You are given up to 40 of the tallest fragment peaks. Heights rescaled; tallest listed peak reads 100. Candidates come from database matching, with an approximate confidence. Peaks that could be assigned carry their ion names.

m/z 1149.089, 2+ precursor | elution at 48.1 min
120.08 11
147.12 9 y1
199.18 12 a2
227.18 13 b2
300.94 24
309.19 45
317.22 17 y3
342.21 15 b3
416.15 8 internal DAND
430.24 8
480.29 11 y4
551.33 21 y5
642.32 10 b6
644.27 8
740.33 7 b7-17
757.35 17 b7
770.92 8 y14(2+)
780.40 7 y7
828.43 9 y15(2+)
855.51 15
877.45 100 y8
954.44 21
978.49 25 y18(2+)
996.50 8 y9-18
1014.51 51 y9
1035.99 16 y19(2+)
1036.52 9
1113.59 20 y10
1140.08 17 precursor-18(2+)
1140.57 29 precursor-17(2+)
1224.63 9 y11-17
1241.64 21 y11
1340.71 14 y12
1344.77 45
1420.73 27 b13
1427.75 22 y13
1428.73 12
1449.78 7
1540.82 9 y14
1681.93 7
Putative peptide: ILDANDDLSVQVHPNDAYGLK (confidence 99%)
Modified residues: none
Formula: C100H157N27O35
Bonds covered: 15 of 20
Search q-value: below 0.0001
Source protein: Mannose-6-phosphate isomerase (manA, A0A7Z8D3J7)
Measured neutral mass: 2296.163 Da
Order taken from the database: A4-D6, N15-D16, G19-L20

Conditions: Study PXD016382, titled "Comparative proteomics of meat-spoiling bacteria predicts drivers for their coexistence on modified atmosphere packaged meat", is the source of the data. Conditions of this sample: material: bacterial cells; medium: meat simulation medium; time: exponential growth phase. Proteins were cut into peptides with trypsin. Data were collected with HCD fragmentation on Q Exactive HF-X.